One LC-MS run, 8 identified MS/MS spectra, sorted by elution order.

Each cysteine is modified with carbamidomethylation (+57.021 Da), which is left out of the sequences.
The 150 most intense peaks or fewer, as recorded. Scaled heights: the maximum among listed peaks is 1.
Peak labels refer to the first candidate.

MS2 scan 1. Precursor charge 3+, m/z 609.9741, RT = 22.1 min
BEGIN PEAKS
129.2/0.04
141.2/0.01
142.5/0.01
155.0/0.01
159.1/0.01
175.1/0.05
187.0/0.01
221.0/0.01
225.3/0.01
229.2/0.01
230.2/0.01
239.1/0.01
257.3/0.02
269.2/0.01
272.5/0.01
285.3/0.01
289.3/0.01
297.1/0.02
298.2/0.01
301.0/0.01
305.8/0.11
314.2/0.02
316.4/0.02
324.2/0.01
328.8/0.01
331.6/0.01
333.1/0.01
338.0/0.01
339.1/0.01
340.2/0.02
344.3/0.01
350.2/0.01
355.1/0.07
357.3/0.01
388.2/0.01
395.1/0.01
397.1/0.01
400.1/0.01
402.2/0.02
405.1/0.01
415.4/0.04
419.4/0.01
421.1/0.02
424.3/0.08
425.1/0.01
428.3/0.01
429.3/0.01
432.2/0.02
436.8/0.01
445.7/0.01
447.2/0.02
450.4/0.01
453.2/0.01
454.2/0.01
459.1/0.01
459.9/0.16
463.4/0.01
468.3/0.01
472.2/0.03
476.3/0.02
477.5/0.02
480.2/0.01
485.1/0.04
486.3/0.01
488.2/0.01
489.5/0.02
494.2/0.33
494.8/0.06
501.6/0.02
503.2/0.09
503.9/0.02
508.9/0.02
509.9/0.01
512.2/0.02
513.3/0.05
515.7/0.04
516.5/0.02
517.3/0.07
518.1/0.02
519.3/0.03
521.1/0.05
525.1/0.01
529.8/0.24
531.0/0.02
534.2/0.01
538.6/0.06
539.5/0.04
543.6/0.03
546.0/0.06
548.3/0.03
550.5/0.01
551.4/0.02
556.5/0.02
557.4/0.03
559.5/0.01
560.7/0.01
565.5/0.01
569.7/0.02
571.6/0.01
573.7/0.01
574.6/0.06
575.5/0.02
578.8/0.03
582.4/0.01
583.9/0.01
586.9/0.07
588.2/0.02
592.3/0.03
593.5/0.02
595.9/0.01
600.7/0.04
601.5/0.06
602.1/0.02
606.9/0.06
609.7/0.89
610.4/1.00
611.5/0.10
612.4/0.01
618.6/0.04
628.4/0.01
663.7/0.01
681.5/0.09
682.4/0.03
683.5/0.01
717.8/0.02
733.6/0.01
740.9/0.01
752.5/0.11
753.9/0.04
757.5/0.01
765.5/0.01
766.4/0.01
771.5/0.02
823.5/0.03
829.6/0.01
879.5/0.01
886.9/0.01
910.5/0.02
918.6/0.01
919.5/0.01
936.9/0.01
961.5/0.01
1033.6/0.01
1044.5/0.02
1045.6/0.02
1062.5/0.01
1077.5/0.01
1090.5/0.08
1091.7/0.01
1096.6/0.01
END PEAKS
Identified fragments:
y1	175.1
y4	513.3
y5++	305.8
y6	681.5
y7	752.5
y8	823.5
y9	910.5
y11	1096.6
b2	239.1
b4	447.2
b8++	424.3
b9++	459.9
b10++	503.2
b11++	538.6
b12++	574.6
y5-H2O	592.3
b10-H2O++	494.2
b11-H2O++	529.8
Peptide call: HTHAPSTDASAAAPPLQR
Match probability: 0.99
Mods: none | Backbone bonds with an ion: 11 of 17

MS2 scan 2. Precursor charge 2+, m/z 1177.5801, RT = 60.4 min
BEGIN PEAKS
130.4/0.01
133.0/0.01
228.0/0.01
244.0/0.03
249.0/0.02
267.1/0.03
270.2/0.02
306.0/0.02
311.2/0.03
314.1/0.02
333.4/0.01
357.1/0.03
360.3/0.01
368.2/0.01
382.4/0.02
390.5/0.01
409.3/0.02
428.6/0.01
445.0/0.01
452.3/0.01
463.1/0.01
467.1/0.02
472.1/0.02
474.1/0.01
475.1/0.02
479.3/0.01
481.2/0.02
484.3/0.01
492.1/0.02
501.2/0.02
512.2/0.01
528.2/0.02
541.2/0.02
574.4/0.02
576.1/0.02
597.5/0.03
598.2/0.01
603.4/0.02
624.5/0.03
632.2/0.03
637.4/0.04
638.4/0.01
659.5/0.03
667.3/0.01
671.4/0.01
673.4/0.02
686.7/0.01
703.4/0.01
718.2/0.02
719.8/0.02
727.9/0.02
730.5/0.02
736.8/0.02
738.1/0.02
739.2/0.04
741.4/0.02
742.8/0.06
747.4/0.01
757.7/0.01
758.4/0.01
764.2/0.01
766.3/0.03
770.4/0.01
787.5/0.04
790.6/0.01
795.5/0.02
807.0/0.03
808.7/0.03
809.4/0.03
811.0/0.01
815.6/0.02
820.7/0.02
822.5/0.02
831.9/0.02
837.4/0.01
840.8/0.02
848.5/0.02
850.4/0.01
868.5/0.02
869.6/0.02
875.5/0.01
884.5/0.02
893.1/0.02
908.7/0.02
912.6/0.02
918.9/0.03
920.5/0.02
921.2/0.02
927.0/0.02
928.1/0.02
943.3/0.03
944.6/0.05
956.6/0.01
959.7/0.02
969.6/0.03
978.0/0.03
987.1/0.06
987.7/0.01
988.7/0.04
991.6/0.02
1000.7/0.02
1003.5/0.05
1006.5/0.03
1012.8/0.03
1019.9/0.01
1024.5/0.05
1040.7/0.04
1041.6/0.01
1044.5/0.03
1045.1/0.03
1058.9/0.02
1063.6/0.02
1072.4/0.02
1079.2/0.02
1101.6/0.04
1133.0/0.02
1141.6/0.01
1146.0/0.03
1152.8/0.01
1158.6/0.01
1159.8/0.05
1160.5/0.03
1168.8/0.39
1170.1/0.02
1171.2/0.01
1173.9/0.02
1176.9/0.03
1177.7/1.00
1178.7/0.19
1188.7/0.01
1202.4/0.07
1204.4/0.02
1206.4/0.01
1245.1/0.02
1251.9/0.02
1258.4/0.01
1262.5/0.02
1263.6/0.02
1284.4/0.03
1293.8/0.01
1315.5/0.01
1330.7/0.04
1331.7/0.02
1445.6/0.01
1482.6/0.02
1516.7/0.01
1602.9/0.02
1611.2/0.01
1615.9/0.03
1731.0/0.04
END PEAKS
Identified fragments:
y5	603.4
y10	1101.6
y12	1330.7
y15	1615.9
y16	1731.0
y18++	987.1
b2	267.1
b6	739.2
b9	1024.5
y9-H2O	969.6
b9-H2O	1006.5
parent-H2O++	1168.8
y12 M+1	1331.7
Peptide call: EHDIEDTALKTNLEAAEEVAR
Match probability: 0.99
Mods: none | Backbone bonds with an ion: 7 of 20

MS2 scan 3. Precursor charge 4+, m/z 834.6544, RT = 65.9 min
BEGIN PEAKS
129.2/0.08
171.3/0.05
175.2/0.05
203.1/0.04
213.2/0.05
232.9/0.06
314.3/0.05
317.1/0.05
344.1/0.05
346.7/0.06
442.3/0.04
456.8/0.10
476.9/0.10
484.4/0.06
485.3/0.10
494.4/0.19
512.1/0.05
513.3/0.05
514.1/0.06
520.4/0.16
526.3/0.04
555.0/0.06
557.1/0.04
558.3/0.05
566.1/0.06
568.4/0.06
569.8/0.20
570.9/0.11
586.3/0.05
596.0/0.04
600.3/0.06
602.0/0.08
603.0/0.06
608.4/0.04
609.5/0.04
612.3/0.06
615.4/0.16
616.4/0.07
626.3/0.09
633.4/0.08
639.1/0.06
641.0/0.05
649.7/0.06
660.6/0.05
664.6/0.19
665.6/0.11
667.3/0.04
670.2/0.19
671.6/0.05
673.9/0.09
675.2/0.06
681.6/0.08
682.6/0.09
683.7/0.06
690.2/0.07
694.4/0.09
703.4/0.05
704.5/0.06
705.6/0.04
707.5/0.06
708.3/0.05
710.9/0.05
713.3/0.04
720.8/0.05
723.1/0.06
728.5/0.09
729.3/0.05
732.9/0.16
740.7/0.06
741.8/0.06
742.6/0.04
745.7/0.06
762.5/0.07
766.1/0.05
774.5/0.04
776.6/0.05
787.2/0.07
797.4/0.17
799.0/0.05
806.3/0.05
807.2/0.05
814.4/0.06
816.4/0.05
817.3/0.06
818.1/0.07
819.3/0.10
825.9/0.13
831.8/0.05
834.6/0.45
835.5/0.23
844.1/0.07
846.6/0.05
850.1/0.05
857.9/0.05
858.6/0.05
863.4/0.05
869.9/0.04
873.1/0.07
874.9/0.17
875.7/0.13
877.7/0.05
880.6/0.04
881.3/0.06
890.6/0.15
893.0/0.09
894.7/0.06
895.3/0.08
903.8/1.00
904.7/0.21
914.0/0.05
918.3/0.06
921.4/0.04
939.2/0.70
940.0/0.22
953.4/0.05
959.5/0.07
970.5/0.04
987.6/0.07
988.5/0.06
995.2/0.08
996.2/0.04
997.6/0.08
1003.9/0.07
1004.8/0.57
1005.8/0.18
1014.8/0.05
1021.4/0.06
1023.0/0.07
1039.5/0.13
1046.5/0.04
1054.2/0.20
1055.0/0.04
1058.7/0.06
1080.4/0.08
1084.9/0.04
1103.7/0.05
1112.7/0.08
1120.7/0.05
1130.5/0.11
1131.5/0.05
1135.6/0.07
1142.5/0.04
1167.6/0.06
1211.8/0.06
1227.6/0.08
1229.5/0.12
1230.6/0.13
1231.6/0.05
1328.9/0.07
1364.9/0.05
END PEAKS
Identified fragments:
y1	175.2
y7	762.5
y8	819.3
y9	890.6
y12	1227.6
y17++	874.9
y18++	903.8
y19++	939.2
y20++	1004.8
y20+++	670.2
y21++	1054.2
b5	513.3
b6	626.3
b10	970.5
b11	1130.5
b12	1229.5
b12++	615.4
b9-H2O	895.3
a5	485.3
b11 M+1	1131.5
Peptide call: APDQTIDATGCVVMAGGVEVHSHIAGGNVVMSR
Match probability: 0.99
Mods: only the fixed ones | Backbone bonds with an ion: 14 of 32

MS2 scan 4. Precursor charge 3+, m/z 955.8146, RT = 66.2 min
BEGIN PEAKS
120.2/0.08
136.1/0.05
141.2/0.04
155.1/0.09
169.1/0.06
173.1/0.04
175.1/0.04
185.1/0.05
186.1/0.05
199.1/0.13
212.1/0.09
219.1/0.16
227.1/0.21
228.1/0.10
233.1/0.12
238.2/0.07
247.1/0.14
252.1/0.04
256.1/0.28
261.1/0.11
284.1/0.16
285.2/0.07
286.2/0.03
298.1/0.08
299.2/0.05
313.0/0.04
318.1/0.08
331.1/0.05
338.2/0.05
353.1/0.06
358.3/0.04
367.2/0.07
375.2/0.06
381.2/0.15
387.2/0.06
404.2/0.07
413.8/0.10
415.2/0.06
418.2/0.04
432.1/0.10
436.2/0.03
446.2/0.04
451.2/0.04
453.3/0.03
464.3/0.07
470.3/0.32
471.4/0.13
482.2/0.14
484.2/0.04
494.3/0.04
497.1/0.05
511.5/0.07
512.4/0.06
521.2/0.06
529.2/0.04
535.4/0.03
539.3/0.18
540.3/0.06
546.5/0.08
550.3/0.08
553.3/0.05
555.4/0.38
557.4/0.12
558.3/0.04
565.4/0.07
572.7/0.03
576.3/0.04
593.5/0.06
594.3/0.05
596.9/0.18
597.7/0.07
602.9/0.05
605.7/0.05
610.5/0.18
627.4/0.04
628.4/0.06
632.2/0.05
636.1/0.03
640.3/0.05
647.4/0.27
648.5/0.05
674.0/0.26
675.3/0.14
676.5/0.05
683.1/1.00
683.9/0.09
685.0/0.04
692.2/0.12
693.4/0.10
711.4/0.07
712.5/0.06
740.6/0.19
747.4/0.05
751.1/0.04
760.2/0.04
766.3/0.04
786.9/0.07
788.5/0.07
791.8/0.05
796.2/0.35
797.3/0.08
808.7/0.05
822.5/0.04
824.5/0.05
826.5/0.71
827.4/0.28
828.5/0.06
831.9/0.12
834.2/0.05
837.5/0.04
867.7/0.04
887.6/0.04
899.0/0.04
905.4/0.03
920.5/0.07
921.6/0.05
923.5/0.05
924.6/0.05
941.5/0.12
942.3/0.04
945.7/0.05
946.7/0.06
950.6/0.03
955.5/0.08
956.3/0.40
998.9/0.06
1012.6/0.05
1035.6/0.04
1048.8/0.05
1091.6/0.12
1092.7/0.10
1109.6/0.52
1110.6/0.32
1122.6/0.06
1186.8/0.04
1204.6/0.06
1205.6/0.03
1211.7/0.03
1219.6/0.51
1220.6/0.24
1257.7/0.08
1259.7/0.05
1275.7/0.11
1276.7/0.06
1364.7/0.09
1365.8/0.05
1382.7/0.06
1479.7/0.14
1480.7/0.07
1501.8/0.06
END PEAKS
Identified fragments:
y1	175.1
y4	470.3
y5	557.4
y6	628.4
y8	826.5
y8++	413.8
y9	941.5
y10	1012.6
y11	1109.6
y11++	555.4
y14	1364.7
y14++	683.1
y16++	796.2
y25++	1219.6
b2	173.1
b4	331.1
b12	1091.6
b13	1204.6
b14	1275.7
b16	1501.8
y5-H2O	539.3
b2-H2O	155.1
b3-H2O	212.1
b14-H2O	1257.7
b12++ or y11-H2O++	546.5
y4 M+1	471.4
y5 M+1	558.3
y8 M+1	827.4
y9 M+1	942.3
b12 M+1	1092.7
y11 M+1	1110.6
b13 M+1	1205.6
b14 M+1	1276.7
y14 M+1	1365.8
Peptide call: ATGTPSPVPDPALAPEPGTPADPTASPPTR
Match probability: 0.99
Mods: none | Backbone bonds with an ion: 15 of 29

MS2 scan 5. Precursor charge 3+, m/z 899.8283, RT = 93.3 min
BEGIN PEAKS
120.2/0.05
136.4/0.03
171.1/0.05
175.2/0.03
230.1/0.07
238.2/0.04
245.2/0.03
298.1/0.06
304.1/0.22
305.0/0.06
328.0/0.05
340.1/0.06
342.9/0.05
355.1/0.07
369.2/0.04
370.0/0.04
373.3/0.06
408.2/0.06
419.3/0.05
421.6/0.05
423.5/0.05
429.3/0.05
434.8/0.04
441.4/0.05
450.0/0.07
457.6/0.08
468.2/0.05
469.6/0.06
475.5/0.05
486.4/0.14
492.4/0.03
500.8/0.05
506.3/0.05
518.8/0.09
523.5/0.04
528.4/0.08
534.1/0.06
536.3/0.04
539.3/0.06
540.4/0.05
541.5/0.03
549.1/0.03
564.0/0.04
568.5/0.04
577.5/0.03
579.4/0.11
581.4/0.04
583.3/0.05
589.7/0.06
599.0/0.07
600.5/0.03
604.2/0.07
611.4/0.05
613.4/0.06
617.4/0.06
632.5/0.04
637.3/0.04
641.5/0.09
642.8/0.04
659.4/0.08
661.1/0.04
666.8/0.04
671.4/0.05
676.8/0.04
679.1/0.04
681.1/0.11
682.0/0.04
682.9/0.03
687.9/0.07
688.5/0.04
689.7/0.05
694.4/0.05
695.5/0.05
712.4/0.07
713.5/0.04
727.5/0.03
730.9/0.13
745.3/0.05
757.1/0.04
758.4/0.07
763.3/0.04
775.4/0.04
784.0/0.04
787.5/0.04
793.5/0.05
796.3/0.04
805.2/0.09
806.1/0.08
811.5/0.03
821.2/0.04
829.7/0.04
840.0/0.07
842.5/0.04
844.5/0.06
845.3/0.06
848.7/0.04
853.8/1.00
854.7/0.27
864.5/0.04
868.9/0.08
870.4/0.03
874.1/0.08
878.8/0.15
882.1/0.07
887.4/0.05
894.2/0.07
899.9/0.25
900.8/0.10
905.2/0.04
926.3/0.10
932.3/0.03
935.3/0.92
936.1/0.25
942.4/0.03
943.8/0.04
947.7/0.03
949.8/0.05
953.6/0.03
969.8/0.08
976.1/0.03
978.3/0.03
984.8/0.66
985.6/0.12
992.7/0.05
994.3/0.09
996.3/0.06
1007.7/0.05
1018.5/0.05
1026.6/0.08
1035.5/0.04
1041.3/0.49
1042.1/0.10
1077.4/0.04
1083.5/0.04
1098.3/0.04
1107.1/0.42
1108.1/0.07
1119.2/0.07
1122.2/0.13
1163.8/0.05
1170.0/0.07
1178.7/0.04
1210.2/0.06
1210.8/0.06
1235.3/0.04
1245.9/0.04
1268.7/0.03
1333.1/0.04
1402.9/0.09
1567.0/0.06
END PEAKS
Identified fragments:
y1	175.2
y2	304.1
y3	419.3
y5	688.5
y15++	805.2
y16++	853.8
y17++	935.3
y18++	984.8
y19++	1041.3
b2	171.1
b4	373.3
b5	486.4
b6	617.4
b8	829.7
b9	992.7
y17-H2O++	926.3
Peptide call: VATTLMLVYPPGIGTVLPGERLDER
Match probability: 0.99
Mods: none | Backbone bonds with an ion: 12 of 24

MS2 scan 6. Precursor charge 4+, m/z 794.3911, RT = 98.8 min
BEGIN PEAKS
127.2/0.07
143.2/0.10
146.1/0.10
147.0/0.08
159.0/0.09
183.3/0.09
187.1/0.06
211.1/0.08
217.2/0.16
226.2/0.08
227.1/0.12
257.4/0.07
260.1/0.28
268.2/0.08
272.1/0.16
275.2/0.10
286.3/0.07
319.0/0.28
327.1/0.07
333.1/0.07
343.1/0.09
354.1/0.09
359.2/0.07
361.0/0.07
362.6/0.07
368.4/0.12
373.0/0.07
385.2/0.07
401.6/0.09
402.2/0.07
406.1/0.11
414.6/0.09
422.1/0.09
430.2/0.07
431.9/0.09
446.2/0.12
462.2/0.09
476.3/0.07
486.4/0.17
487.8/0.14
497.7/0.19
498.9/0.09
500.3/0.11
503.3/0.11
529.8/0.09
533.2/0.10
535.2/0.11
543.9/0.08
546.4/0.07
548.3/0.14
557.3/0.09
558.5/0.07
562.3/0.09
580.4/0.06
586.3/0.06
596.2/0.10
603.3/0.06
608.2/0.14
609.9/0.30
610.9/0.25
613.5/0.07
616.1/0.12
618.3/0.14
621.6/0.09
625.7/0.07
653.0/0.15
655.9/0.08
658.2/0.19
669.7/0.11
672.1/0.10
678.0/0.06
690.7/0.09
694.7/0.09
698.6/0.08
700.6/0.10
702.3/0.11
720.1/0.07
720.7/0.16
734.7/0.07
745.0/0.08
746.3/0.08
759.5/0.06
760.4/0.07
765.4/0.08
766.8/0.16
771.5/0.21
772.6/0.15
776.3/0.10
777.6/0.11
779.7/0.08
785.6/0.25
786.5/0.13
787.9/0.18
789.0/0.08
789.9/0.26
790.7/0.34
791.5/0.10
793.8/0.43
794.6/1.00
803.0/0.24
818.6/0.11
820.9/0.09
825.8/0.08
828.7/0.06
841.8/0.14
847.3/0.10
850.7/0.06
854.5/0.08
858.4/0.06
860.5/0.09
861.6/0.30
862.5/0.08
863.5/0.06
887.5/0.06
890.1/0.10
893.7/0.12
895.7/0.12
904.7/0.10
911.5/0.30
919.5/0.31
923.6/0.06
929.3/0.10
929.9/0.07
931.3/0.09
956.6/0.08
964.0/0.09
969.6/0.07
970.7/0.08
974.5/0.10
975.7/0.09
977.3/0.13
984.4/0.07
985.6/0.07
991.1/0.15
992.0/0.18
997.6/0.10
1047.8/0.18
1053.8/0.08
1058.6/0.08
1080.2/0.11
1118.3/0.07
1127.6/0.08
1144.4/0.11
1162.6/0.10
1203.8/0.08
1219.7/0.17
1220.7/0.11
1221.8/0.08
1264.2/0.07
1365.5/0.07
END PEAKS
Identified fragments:
y3	275.2
y4	406.1
y5	535.2
y16++	860.5
b3++	187.1
b4	486.4
b7	771.5
b9	956.6
b13++	678.0
b24++	1264.2
parent-H2O++++	789.9
Peptide call: TRDIVGEGQTPISTGEMGDAILRELEMQAG
Match probability: 0.90
Mods: none | Backbone bonds with an ion: 10 of 29

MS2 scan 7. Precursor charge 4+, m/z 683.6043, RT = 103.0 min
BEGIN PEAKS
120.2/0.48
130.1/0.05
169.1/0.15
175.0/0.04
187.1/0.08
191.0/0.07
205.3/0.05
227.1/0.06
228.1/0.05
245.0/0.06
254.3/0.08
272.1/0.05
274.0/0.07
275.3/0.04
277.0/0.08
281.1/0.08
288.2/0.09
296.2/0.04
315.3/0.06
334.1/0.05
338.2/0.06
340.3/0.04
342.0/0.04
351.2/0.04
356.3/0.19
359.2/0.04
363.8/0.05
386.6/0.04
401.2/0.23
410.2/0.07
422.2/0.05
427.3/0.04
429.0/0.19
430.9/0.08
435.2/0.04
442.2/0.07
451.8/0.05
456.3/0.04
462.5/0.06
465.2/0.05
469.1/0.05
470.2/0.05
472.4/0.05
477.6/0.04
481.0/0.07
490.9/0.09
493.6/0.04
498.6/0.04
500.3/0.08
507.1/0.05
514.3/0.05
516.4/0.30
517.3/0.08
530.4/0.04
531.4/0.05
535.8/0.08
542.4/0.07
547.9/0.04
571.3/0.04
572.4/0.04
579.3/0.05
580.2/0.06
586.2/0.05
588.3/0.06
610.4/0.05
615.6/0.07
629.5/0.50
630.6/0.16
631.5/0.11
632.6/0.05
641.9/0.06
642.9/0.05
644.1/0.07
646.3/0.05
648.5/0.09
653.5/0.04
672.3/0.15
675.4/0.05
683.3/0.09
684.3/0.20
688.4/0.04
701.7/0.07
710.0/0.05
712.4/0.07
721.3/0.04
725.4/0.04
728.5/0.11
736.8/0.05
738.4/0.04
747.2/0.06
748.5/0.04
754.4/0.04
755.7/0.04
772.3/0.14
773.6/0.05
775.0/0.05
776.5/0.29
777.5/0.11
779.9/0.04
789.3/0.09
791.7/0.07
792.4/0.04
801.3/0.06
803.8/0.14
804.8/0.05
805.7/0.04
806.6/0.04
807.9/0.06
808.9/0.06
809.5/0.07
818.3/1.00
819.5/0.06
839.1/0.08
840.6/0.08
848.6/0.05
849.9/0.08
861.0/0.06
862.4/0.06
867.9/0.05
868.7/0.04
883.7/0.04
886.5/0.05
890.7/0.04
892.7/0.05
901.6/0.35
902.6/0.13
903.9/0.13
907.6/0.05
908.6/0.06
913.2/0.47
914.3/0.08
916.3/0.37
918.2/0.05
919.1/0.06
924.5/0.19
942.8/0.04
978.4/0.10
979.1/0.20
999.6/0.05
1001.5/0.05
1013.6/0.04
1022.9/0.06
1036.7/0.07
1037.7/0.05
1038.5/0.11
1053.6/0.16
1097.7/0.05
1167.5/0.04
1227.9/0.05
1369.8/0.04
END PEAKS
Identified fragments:
y2	288.2
y4	516.4
y5	629.5
y6	776.5
y7	907.6
y8	1036.7
y13++	818.3
y15++	916.3
y17++	1038.5
b3	356.3
b8	901.6
b10	1097.7
b16++	913.2
b17++	978.4
b3-H2O	338.2
b16-H2O++	903.9
imm. F	120.2
y4 M+1	517.3
y5 M+1	630.6
y6 M+1	777.5
b8 M+1	902.6
y8 M+1	1037.7
Peptide call: AFHLTSDEPVPRPTFEMFLDLLR
Match probability: 0.99
Mods: none | Backbone bonds with an ion: 10 of 22

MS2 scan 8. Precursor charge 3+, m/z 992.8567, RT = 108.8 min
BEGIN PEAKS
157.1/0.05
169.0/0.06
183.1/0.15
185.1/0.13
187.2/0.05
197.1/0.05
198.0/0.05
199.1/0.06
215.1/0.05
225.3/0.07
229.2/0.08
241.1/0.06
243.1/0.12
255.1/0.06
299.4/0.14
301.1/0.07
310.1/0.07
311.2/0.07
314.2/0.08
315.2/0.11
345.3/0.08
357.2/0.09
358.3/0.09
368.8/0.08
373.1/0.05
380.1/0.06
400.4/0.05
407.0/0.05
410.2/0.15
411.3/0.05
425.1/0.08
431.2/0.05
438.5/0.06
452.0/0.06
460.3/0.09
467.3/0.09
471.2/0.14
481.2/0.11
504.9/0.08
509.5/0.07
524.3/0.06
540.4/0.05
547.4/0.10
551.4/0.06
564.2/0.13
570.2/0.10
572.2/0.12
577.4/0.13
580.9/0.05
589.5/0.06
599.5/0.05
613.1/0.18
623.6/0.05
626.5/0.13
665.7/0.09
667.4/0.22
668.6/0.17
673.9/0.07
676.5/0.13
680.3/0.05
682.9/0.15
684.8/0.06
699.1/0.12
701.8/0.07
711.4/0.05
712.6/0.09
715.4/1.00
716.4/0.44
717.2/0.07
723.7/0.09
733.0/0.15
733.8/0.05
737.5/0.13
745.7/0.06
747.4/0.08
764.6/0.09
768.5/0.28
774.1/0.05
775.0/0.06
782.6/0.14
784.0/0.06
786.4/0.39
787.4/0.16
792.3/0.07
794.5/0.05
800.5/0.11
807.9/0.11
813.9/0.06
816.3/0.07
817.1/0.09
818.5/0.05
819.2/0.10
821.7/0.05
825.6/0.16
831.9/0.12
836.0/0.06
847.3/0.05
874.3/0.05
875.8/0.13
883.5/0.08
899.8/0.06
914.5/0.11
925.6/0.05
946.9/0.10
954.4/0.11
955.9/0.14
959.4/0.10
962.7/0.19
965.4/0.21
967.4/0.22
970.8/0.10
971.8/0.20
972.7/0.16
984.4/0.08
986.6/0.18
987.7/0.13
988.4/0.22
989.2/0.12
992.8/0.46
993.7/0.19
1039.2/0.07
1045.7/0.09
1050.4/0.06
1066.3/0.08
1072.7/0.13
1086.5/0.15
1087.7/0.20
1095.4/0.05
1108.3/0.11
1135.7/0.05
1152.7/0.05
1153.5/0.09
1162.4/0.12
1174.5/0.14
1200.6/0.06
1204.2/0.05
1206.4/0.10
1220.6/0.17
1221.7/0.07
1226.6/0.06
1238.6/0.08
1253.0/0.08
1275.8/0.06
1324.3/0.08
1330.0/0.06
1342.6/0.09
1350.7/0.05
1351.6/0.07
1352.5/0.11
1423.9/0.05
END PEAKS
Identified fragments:
y3	345.3
y4	460.3
y5	547.4
y7	715.4
y7++	358.3
y8	786.4
y9	914.5
y11	1086.5
b5	410.2
b8	737.5
b9	794.5
b13	1238.6
b14	1351.6
b15++	733.0
b28++	1352.5
b13-H2O	1220.6
b16++ or y8-H2O	768.5
b5 M+1	411.3
y7 M+1	716.4
y8 M+1	787.4
b13-H2O M+1	1221.7
Peptide call: AGAPLVLDGDDLTLLALELDGQAPASDAVR
Match probability: 0.90
Mods: none | Backbone bonds with an ion: 14 of 29

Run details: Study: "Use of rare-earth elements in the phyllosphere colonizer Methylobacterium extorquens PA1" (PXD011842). Species sampled: Methylorubrum extorquens PA1. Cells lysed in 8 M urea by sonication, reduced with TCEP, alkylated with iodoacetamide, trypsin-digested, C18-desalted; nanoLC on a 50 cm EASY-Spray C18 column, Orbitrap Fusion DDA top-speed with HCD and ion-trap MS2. Sample conditions: strain: PA1; material: bacterial cells. Protease: trypsin. Mass spectrometer Orbitrap Fusion, fragmentation HCD. Fragment masses are of low resolution, good to about 0.5 m/z.